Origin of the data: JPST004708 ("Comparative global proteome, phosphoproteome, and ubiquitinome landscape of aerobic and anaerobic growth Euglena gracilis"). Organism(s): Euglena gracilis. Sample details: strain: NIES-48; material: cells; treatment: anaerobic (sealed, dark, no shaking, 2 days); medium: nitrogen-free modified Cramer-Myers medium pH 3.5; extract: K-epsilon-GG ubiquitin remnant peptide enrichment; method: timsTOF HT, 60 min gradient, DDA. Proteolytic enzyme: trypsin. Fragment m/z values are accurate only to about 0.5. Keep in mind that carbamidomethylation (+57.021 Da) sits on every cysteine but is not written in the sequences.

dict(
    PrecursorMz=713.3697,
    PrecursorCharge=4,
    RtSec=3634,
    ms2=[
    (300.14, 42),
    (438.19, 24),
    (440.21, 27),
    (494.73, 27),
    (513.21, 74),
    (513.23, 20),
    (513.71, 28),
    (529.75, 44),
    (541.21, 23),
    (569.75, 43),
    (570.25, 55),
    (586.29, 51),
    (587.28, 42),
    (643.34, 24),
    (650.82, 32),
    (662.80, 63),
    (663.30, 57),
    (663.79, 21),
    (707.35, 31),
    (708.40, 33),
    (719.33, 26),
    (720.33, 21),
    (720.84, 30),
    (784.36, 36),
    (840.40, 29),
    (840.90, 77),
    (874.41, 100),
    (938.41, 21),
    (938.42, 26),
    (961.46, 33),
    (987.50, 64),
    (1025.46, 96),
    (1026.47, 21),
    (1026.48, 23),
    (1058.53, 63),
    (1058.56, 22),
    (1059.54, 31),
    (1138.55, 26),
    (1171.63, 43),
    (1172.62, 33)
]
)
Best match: VFSAHFGQLAIIEIWLSGM(+15.99)FFHGAR
Confidence: high
Also possible: none in contention
Formula: C136H196N34O32S
Mass error: +0.7 ppm
Intensity explained: 67%
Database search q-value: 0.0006
Protein match: Photosystem I P700 chlorophyll a apoprotein A1 (psaA, P19430)
Residues: 73-97
Neutral mass: 2849.450 Da
Stretches of unproven order: V1-Q8, G18-F20, H22-R25
What each peak is: 440.21 -> y4 | 587.28 -> y5 | 938.42 -> y8 | 1025.46 -> y9 | 513.21 -> y9^2 | 1138.55 -> y10 | 569.75 -> y10^2 | 662.80 -> y11^2 | 719.33 -> y12^2 | 784.36 -> y13^2 | 840.90 -> y14^2 | 874.41 -> b8 | 438.19 -> b8^2 | 987.50 -> b9 | 494.73 -> b9^2 | 1058.53 -> b10 | 529.75 -> b10^2 | 1171.63 -> b11 | 586.29 -> b11^2 | 643.34 -> b12^2 | 707.35 -> b13^2 | 1026.47 -> y9 iso1 | 1172.62 -> b11 iso1